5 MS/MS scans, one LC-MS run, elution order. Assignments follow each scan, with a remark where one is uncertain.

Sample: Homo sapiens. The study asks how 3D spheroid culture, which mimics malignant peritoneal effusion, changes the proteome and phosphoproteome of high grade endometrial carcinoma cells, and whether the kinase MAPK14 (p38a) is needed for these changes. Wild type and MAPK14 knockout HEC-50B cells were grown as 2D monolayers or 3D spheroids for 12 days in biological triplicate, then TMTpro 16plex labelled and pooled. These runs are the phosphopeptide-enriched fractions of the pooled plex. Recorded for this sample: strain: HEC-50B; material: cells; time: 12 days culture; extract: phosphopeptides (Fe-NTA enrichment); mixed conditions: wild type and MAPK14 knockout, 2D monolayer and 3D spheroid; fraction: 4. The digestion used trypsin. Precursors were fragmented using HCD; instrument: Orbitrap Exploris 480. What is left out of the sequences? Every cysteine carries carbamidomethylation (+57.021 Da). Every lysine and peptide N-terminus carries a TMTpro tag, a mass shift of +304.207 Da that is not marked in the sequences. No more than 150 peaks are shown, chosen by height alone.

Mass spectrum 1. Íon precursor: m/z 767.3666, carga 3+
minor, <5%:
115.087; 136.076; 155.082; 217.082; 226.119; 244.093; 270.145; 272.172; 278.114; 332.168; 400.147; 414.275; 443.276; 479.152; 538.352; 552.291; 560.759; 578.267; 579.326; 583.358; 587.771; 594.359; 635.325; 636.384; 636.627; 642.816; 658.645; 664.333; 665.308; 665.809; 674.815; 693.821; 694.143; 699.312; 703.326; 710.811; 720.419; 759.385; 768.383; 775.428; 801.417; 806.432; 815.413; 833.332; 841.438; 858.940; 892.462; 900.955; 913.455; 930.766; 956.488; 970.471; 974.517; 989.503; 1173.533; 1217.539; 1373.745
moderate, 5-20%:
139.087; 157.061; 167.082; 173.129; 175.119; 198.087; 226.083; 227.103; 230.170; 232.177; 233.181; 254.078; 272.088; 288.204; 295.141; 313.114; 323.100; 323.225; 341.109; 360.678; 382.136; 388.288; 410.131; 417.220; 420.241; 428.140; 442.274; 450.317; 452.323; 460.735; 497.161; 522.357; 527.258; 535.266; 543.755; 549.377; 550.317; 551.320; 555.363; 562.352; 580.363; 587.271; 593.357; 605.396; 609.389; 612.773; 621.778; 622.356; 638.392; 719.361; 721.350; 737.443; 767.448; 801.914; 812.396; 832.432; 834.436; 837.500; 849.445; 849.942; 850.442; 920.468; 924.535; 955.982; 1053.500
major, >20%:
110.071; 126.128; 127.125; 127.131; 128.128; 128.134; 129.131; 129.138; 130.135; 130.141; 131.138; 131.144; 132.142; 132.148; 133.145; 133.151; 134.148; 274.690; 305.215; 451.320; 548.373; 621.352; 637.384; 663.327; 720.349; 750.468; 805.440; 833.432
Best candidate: DDQGLSS(+79.97)DSSSSLGEK
Certainty: 45%
Could also be: DDQGLSSDS(+79.97)SSSLGEK, probability 30%; DDQGLSSDSS(+79.97)SSLGEK, probability 20%
From protein: Intron Large complex component GCFC2 (GCFC2, P16383)
Fragment matches, taking the likeliest candidate:
  833.432 b5+
  637.384 y3+
  132.142 reporter ion
  451.320 y1+
  133.145 reporter ion
  134.148 reporter ion
  131.138 reporter ion
  720.349 b4+
  132.148 reporter ion
  131.144 reporter ion
  133.151 reporter ion
  127.125 reporter ion
  130.141 reporter ion
  128.128 reporter ion
  130.135 reporter ion
  129.131 reporter ion
  128.134 reporter ion
  127.131 reporter ion
  129.138 reporter ion
  126.128 reporter ion
  305.215 intact tag
  750.468 y4+
  663.327 b3+
  805.440 a5+
  580.363 y2+
  535.266 b2+
  638.392 y3+ isotope
  721.350 b4+ isotope
  834.436 b5+ isotope
  920.468 b6+
  837.500 y5+
  452.323 y1+ isotope
  420.241 b1+
  562.352 y2-H2O+
  924.535 y6+
  244.093 internal-DQ
  703.326 b4-NH3+
  664.333 b3+ isotope

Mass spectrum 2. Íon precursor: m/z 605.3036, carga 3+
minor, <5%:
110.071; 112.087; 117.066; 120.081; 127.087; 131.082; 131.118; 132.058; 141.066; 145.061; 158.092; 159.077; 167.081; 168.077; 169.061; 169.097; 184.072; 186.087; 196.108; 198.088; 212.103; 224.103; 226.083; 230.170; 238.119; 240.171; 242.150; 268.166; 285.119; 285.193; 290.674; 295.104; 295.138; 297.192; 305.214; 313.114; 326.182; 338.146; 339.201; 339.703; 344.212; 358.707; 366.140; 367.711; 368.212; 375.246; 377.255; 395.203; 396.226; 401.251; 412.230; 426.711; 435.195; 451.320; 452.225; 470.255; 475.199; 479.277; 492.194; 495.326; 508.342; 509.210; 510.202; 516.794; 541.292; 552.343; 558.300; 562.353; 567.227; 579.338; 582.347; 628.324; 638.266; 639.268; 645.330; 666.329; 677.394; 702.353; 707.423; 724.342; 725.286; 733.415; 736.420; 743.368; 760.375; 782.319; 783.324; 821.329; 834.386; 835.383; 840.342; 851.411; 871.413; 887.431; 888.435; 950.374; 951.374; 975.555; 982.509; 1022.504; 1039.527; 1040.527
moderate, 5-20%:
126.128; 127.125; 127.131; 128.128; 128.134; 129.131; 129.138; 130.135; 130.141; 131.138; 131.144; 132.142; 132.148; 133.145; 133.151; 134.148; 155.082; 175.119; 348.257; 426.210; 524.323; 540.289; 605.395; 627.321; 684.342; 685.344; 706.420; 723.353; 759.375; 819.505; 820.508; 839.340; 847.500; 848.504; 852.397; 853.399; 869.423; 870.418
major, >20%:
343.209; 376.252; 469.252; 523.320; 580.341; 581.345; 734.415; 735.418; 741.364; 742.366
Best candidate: AFGPGLQGGSAGS(+79.97)PAR
Certainty: 99%
Modified residues: phosphorylation on S13
Formula: C69[13C]7H122N21[15N]2O26P
Calculated mass: 1812.8845 Da
Mass error: +2.5 ppm
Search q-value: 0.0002
From protein: Filamin-A (FLNA, P21333)
Residues the ladder does not order: G9-S10, P14-A15
Fragment matches:
  734.415 b5+
  580.341 b3+
  741.364 y9-H3PO4+
  735.418 b5+ isotope
  343.209 y3+
  376.252 b1+
  523.320 b2+
  742.366 y9-H3PO4+ isotope
  581.345 b3+ isotope
  469.252 y5-H3PO4+
  684.342 y8-H3PO4+
  847.500 b6+
  869.423 y10-H3PO4+
  130.141 reporter ion
  839.340 y9+
  175.119 y1+
  819.505 a6+
  540.289 y6-H3PO4+
  130.135 reporter ion
  129.138 reporter ion
  870.418 y10-H3PO4+ isotope
  627.321 y7-H3PO4+
  129.131 reporter ion
  128.134 reporter ion
  128.128 reporter ion
  127.131 reporter ion
  132.142 reporter ion
  706.420 a5+
  134.148 reporter ion
  155.082 internal-GP
  126.128 reporter ion
  127.125 reporter ion
  131.138 reporter ion
  133.145 reporter ion
  348.257 a1+
  132.148 reporter ion
  133.151 reporter ion
  131.144 reporter ion
  685.344 y8-H3PO4+ isotope
  848.504 b6+ isotope
  820.508 a6+ isotope
  524.323 b2+ isotope
  305.214 intact tag
  470.255 y5-H3PO4+ isotope
  950.374 y10-NH3+
  840.342 y9+ isotope
  495.326 a2+
  638.266 y6+
  567.227 y5+
  344.212 y3+ isotope
  120.081 immonium F
  212.103 internal-GPG
  326.182 y3-NH3+
  412.230 y4-H3PO4+
  782.319 y8+
  541.292 y6-H3PO4+ isotope
  628.324 y7-H3PO4+ isotope
  707.423 a5+ isotope
  1039.527 y12-H3PO4+
  186.087 internal-QG
  677.394 b4+
  377.255 b1+ isotope
  743.368 y9-H3PO4+ 2nd isotope
  736.420 b5+ 2nd isotope
  396.226 internal-PGLQ
  127.087 internal-GP-CO
  242.150 internal-LQ
  1040.527 y12-H3PO4+ isotope
  158.092 y1-NH3+
  475.199 y10-H2O++
  951.374 y10-NH3+ isotope
  268.166 internal-PGL
  117.066 internal-GS-CO
  492.194 y4-H2O+
  821.329 y9-H2O+
  112.087 immonium R-NH3
  982.509 y11-H3PO4+
  552.343 a3+
  131.082 internal-SA-CO
  783.324 y8+ isotope
  510.202 y4+
  145.061 internal-GS
  975.555 b7+
  639.268 y6+ isotope
  141.066 internal-SA-H2O
  159.077 internal-SA
  582.347 b3+ 2nd isotope
  169.097 internal-PA

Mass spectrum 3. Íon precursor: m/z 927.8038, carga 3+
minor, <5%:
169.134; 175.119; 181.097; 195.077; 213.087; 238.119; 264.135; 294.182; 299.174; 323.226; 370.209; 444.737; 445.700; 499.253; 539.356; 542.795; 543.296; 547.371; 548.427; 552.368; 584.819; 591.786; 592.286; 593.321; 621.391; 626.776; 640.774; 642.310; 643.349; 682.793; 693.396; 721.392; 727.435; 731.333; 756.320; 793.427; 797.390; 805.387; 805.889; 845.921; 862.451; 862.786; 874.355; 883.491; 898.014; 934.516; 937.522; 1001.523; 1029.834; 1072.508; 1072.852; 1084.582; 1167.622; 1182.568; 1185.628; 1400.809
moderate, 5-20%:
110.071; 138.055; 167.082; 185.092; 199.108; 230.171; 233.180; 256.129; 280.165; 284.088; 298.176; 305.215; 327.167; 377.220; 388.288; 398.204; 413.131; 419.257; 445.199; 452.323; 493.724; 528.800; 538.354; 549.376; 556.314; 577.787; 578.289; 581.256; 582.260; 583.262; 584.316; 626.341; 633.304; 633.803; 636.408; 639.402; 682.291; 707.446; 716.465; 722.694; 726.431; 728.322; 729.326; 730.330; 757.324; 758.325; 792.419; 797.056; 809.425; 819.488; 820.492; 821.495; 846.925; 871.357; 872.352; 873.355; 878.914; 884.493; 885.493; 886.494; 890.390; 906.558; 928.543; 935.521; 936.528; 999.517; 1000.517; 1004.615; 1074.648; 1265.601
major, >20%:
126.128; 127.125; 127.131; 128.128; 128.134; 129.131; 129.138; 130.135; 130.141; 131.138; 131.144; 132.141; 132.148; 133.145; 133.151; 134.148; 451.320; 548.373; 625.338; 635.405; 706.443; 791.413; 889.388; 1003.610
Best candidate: NHS(+79.97)PS(+79.97)PPVTPTGAAPSLASPK
Certainty: 99%
Modified residues: phosphorylation on S3 and phosphorylation on S5
Formula: C104[13C]14H193N27[15N]4O41P2
Calculated mass: 2780.3797 Da
Mass error: +3.6 ppm
From protein: NHS-like protein 1 (NHSL1, Q5SYE7)
Residues the ladder does not order: S3-S5, P6-V8, P10-A13, S16-L17
Fragment matches:
  548.373 y2+
  134.148 reporter ion
  130.141 reporter ion
  127.131 reporter ion
  132.141 reporter ion
  131.144 reporter ion
  132.148 reporter ion
  130.135 reporter ion
  635.405 y3+
  1003.610 y7+
  129.131 reporter ion
  133.145 reporter ion
  625.338 b3-H3PO4+
  128.128 reporter ion
  133.151 reporter ion
  889.388 b5-H3PO4+
  129.138 reporter ion
  128.134 reporter ion
  127.125 reporter ion
  451.320 y1+
  131.138 reporter ion
  126.128 reporter ion
  706.443 y4+
  549.376 y2+ isotope
  305.215 intact tag
  445.199 b5-H3PO4++
  1004.615 y7+ isotope
  556.314 b2+
  280.165 internal-PVT-H2O
  327.167 internal-PTGA
  890.390 b5-H3PO4+ isotope
  398.204 internal-PTGAA
  682.291 b9-H2O++
  419.257 b1+
  167.082 internal-PS-H2O
  298.176 internal-PVT
  185.092 internal-PS
  636.408 y3+ isotope
  452.323 y1+ isotope
  906.558 y6+
  493.724 b6-H3PO4++
  256.129 internal-PTG
  626.341 b3-H3PO4+ isotope
  707.446 y4+ isotope
  199.108 internal-TP
  110.071 immonium H
  1074.648 y8+
  592.286 b8-H3PO4++ isotope
  238.119 internal-PTG-H2O
  591.786 b8-H3PO4++
  805.889 b13-H3PO4++ isotope
  1182.568 b8-H3PO4+
  898.014 y16++
  642.310 b9-H3PO4++
  294.182 internal-PPV
  682.793 b9-H2O++ isotope
  1400.809 y12+
  640.774 b8++
  181.097 internal-TP-H2O
  805.387 b13-H3PO4++
  445.700 b5-H3PO4++ isotope

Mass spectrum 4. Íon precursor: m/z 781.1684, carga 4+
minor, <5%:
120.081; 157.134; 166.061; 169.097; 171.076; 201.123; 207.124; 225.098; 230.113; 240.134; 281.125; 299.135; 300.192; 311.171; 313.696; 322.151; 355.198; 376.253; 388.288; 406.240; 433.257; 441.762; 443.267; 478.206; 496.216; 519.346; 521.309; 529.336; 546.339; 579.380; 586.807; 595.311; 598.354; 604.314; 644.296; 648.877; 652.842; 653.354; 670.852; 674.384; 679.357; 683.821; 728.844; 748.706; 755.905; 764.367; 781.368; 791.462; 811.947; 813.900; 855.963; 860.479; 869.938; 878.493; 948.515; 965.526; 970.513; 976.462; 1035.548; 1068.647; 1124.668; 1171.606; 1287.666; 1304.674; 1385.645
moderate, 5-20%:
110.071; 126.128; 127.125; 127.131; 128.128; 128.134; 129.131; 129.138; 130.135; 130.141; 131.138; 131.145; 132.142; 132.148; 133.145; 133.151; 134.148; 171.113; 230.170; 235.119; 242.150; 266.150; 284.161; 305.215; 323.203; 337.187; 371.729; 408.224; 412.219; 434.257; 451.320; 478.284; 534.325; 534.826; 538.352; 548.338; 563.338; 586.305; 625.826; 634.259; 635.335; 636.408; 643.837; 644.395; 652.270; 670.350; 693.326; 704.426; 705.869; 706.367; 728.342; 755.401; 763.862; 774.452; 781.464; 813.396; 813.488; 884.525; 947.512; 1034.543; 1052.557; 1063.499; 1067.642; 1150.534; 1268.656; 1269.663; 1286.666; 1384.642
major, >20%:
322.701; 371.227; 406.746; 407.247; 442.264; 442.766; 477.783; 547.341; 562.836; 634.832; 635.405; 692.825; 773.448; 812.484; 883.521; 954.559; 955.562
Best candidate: ELPPAAAIGATSLVAAPHSSSSS(+79.97)PSK
Certainty: 90%
Could also be: ELPPAAAIGATSLVAAPHSSSS(+79.97)SPSK, probability 5%
Modified residues: phosphorylation on S23
Formula: C121[13C]14H224N31[15N]4O46P
Calculated mass: 3120.6353 Da
Mass error: +2.9 ppm
From protein: GTPase-activating protein and VPS9 domain-containing protein 1 (GAPVD1, Q14C86)
Residues the ladder does not order: P4-A5, A10-S12, S21-S23
Fragment matches, taking the likeliest candidate:
  547.341 b2+
  954.559 b7+
  635.405 y3+
  371.227 internal-SLVA
  812.484 b5+
  883.521 b6+
  955.562 b7+ isotope
  692.825 y10++
  451.320 y1+
  235.119 internal-PH
  434.257 b1+
  134.148 reporter ion
  131.145 reporter ion
  133.145 reporter ion
  132.142 reporter ion
  133.151 reporter ion
  132.148 reporter ion
  130.141 reporter ion
  129.131 reporter ion
  126.128 reporter ion
  130.135 reporter ion
  131.138 reporter ion
  128.134 reporter ion
  127.125 reporter ion
  127.131 reporter ion
  128.128 reporter ion
  693.326 y10++ isotope
  129.138 reporter ion
  266.150 internal-PPA
  644.395 b3+
  337.187 internal-PPAA
  110.071 immonium H
  1067.642 b8+
  636.408 y3+ isotope
  643.837 y10-H3PO4++
  813.488 b5+ isotope
  884.525 b6+ isotope
  813.396 y13++
  704.426 y4-H3PO4+
  1286.666 y10-H3PO4+
  1384.642 y10+
  763.862 y12++
  408.224 internal-PPAAA
  1052.557 y8-H3PO4+
  728.342 y11++
  305.215 intact tag
  242.150 internal-AIG
  1150.534 y8+
  538.352 y2+
  171.113 internal-IG
  1063.499 y7+
  764.367 y12++ isotope
  207.124 internal-PH-CO
  791.462 y5-H3PO4+
  965.526 y7-H3PO4+
  519.346 a2+
  496.216 internal-PHSSS
  529.336 b2-H2O+
  1124.668 b9+
  1385.645 y10+ isotope
  240.134 internal-PAA
  644.296 y9++
  230.113 internal-GAT
  683.821 y10-H2O++
  728.844 y11++ isotope
  1068.647 b8+ isotope
  300.192 internal-SLV
  813.900 y13++ isotope
  679.357 y11-H3PO4++
  311.171 internal-PAAA
  1287.666 y10-H3PO4+ isotope
  878.493 y6-H3PO4+
  225.098 internal-HS
  976.462 y6+
  521.309 internal-PPAAAI
  869.938 y14++
  169.097 internal-PA
  201.123 internal-SL
  595.311 y9-H3PO4++
  322.151 internal-PHS

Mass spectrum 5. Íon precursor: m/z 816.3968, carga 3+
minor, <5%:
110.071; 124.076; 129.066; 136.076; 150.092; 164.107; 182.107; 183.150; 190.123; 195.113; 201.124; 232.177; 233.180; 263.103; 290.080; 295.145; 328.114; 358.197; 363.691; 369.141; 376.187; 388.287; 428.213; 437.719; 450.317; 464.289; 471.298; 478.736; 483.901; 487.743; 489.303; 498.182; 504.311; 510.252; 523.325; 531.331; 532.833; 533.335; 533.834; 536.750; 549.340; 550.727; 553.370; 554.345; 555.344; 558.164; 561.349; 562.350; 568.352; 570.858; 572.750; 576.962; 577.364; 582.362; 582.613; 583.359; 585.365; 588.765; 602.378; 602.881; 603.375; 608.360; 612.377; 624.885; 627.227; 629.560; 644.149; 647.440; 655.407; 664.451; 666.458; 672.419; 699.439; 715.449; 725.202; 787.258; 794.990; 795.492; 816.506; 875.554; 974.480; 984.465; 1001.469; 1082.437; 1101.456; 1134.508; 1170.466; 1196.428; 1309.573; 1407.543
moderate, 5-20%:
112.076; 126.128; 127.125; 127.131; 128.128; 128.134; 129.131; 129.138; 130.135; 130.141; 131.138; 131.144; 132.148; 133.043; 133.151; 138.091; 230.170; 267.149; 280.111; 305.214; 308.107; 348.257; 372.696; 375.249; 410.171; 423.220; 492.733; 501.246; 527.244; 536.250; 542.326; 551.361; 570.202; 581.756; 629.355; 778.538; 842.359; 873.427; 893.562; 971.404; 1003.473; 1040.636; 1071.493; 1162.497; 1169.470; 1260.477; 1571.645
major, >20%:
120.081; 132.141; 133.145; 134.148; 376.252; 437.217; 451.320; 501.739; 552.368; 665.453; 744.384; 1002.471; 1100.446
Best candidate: APS(+79.97)SDEECFFDLLTK
Certainty: 65%
Could also be: APSS(+79.97)DEECFFDLLTK, probability 35%
From protein: G-protein-signaling modulator 1 (GPSM1, Q86YR5)
Fragment matches, taking the likeliest candidate:
  552.368 y2+
  376.252 b1+
  120.081 immonium F
  451.320 y1+
  665.453 y3+
  1002.471 b7-H3PO4+
  133.145 reporter ion
  132.141 reporter ion
  134.148 reporter ion
  1100.446 b7+
  744.384 b5-H3PO4+
  873.427 b6-H3PO4+
  133.151 reporter ion
  133.043 immonium C(cam)
  131.138 reporter ion
  1162.497 b8-H3PO4+
  130.141 reporter ion
  131.144 reporter ion
  126.128 reporter ion
  127.125 reporter ion
  132.148 reporter ion
  893.562 y5+
  410.171 internal-FFD
  971.404 b6+
  280.111 internal-CF-CO
  128.134 reporter ion
  629.355 b4-H3PO4+
  778.538 y4+
  128.128 reporter ion
  570.202 internal-CFFD
  129.131 reporter ion
  130.135 reporter ion
  842.359 b5+
  308.107 internal-CF
  305.214 intact tag
  129.138 reporter ion
  127.131 reporter ion
  1260.477 b8+
  348.257 a1+
  267.149 internal-FF-CO
  1040.636 y6+
  542.326 b3-H3PO4+
  1003.473 b7-H3PO4+ isotope
  263.103 internal-FD
  553.370 y2+ isotope
  647.440 y3-H2O+
  376.187 internal-FDL
  1309.573 b9-H3PO4+
  666.458 y3+ isotope
  295.145 internal-FF
  875.554 y5-H2O+
  290.080 internal-EC
  1082.437 b7-H2O+
  725.202 internal-PS(+79.97)SDEE
  1101.456 b7+ isotope
  1407.543 b9+